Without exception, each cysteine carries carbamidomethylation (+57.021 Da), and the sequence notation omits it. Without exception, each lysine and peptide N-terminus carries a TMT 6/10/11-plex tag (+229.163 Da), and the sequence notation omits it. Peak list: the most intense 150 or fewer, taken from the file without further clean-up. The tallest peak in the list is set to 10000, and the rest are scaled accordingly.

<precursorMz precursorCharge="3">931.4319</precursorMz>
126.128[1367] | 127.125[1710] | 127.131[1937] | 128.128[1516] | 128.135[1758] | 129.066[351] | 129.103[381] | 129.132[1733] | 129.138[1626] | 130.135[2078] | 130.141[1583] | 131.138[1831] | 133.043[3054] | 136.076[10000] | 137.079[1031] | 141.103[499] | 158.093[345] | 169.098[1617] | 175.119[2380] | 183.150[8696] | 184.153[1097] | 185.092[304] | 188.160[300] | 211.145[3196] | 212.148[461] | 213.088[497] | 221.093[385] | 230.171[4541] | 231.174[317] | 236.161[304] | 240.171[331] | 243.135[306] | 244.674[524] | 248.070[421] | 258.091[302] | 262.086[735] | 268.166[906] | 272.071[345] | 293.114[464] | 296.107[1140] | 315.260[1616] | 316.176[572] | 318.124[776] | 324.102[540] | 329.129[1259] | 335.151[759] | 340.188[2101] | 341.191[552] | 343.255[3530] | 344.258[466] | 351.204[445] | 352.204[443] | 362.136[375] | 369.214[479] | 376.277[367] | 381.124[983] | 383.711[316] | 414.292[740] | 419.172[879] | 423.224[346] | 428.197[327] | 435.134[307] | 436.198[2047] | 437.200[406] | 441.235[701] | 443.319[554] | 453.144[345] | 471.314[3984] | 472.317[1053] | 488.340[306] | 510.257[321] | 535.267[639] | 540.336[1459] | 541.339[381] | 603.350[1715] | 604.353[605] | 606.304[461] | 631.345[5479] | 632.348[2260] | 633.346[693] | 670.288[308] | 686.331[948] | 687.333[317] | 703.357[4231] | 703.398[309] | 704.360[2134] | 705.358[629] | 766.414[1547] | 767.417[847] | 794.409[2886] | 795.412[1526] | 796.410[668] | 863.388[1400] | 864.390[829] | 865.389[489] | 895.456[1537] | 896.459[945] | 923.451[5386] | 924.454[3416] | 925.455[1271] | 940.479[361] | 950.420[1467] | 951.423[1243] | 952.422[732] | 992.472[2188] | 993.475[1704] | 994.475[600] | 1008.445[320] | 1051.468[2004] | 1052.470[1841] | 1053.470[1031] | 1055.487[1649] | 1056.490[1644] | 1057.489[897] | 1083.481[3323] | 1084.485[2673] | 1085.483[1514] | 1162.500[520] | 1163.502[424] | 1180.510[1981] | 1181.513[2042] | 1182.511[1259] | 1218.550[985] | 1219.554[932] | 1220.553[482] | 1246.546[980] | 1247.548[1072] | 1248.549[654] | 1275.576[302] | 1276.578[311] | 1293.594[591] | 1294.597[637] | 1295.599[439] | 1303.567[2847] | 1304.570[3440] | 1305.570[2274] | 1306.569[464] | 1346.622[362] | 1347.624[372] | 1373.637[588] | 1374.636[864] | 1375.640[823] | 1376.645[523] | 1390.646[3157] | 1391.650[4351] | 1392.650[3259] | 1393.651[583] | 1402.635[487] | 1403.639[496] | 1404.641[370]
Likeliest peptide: LQCYECYGVPIETSCPAVTCR - confident
Modified residues: only the fixed ones
Formula: C115[13C]4H187N30[15N]O38S4
Mass error: +3.5 ppm
Intensity explained: 92%
Cleavages seen: 20 of 20
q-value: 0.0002
Termini: one end was not made by the enzyme
Identified fragments: 136.076 imm Y, 183.150 PI-CO internal, 631.345 b(3)+, 923.451 b(5)+, 230.171 intact tag, 1391.650 y(12)+ M+1, 703.357 y(6)+, 471.314 b(2)+, 343.255 b(1)+, 1304.570 b(8)+ M+1, 924.454 b(5)+ M+1, 1083.481 b(6)+, 1392.650 y(12)+ M+2, 211.145 PI internal, 1390.646 y(12)+, 133.043 imm C(cam), 794.409 b(4)+, 1303.567 b(8)+, 1084.485 b(6)+ M+1, 175.119 y(1)+, 1305.570 b(8)+ M+2, 632.348 b(3)+ M+1, 704.360 y(6)+ M+1, 340.188 PIE internal, 130.135 reporter ion, 436.198 y(3)+, 1181.513 y(10)+ M+1, 1051.468 y(9)+, 1180.510 y(10)+, 127.131 reporter ion, 1052.470 y(9)+ M+1, 131.138 reporter ion, 128.135 reporter ion, 129.132 reporter ion, 603.350 a(3)+, 127.125 reporter ion, 1055.487 a(6)+, 1056.490 a(6)+ M+1, 129.138 reporter ion, 169.098 PA internal, 315.260 a(1)+, 130.141 reporter ion, 766.414 a(4)+, 895.456 a(5)+, 795.412 b(4)+ M+1, 128.128 reporter ion, 1085.483 b(6)+ M+2, 950.420 y(8)+, 863.388 y(7)+, 126.128 reporter ion, 925.455 b(5)+ M+2, 329.129 CPA internal, 1182.511 y(10)+ M+2, 951.423 y(8)+ M+1, 296.107 CY-CO internal, 184.153 PI-CO internal M+1, 1247.548 b(7)+ M+1, 472.317 b(2)+ M+1, 137.079 imm Y M+1, 1053.470 y(9)+ M+2, 1218.550 a(7)+, 381.124 CYG internal, 1246.546 b(7)+, 686.331 y(6)-NH3+, 896.459 a(5)+ M+1, 1219.554 a(7)+ M+1, 268.166 PAV internal, 1057.489 a(6)+ M+2, 419.172 y(3)-NH3+, 1374.636 a(9)+, 767.417 a(4)+ M+1, 864.390 y(7)+ M+1, 1375.640 a(9)+ M+1, 318.124 y(2)-NH3+, 335.151 y(2)+, 262.086 TC internal, 952.422 y(8)+ M+2, 441.235 PIET internal, 633.346 b(3)+ M+2, 796.410 b(4)+ M+2, 1248.549 b(7)+ M+2, 535.267 y(4)+, 1294.597 y(11)+ M+1, 705.358 y(6)+ M+2, 604.353 a(3)+ M+1, 1293.594 y(11)+, 1393.651 y(12)+ M+3, 443.319 a(2)+, 341.191 PIE internal M+1, 324.102 CY internal, 1376.645 a(9)+ M+2, 1162.500 y(10)-H2O+, 141.103 PA-CO internal, 1403.639 b(9)+ M+1, 865.389 y(7)+ M+2, 1402.635 b(9)+, 1220.553 a(7)+ M+2, 369.214 PAVT internal, 344.258 b(1)+ M+1, 293.114 YE internal, 1306.569 b(8)+ M+3, 212.148 PI internal M+1, 606.304 y(5)+, 1295.599 y(11)+ M+2, 1163.502 y(10)-H2O+ M+1, 248.070 SC internal, 437.200 y(3)+ M+1, 221.093 YG internal, 1404.641 b(9)+ M+2, 158.093 y(1)-NH3+, 453.144 CYE internal, 428.197 CPAV internal, 231.174 intact tag M+1, 687.333 y(6)-NH3+ M+1, 1276.578 y(11)-NH3+, 435.134 CYE-H2O internal, 243.135 IE internal, 1275.576 y(11)-H2O+, 258.091 CP internal

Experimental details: This one is from Mus musculus. Recorded for this sample: material: spinal cord, Triton X-100 insoluble fraction; extract: 0.5% Triton X-100 insoluble fraction. For digestion, trypsin was used. MS/MS acquired on Orbitrap Fusion Lumos.